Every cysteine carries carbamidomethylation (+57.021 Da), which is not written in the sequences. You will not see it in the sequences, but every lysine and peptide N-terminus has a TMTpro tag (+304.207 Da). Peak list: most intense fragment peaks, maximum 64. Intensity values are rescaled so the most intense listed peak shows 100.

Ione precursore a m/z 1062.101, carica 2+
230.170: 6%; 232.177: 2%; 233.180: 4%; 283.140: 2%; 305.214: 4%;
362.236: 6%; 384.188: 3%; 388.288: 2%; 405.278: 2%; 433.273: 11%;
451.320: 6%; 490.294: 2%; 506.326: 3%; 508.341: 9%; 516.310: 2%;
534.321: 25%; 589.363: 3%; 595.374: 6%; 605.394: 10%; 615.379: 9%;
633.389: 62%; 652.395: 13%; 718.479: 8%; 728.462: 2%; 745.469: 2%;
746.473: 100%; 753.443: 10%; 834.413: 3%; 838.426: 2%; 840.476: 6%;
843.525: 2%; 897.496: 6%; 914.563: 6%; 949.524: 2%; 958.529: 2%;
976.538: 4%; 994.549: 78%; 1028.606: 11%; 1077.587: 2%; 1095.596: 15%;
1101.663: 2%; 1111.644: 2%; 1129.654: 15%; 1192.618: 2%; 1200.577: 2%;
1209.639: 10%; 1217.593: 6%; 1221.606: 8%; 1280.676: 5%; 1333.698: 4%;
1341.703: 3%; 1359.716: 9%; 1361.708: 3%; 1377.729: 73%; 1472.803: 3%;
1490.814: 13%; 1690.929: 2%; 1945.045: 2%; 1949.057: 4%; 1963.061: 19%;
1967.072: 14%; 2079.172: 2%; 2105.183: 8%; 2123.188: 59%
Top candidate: GATVLPANTPGSTGSGK [confident]
Modifications: only the fixed ones | Molecular formula: C79[13C]14H157N21[15N]4O30 | Backbone bonds with an ion: 16 of 16 | Protein match: Oxysterol-binding protein (Osbp, D4A9D8) | Residues: 322-338 | Order not shown by the fragments: none
Ion assignments:
  451.320 y1
  508.341 y2
  595.374 y3
  652.395 y4
  753.443 y5
  840.476 y6
  897.496 y7
  994.549 y8
  1095.596 y9
  1209.639 y10
  1280.676 y11
  1377.729 y12
  1490.814 y13
  1690.929 y15
  362.236 b1
  433.273 b2
  534.321 b3
  633.389 b4
  746.473 b5
  843.525 b6
  914.563 b7
  1028.606 b8
  1129.654 b9
  976.538 y8-18
  1077.587 y9-18
  1192.618 y10-17
  1359.716 y12-18
  1472.803 y13-18
  516.310 b3-18
  615.379 b4-18
  728.462 b5-18
  1111.644 b9-18
  405.278 a2
  506.326 a3
  605.394 a4
  718.479 a5
  1101.663 a9
  2123.188 p
  283.140 PAN internal
  384.188 PANT internal
  305.214 tag ion

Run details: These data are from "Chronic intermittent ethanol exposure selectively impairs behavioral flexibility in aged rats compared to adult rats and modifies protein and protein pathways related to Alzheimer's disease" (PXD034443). organism=Rattus norvegicus. Recorded for this sample: material: hippocampus; time: aged (70 weeks old at start); tmt mix: ethanol gavage and water gavage rats; fraction: 8. Protease for the digest: trypsin. Analysis was carried out on Q Exactive HF.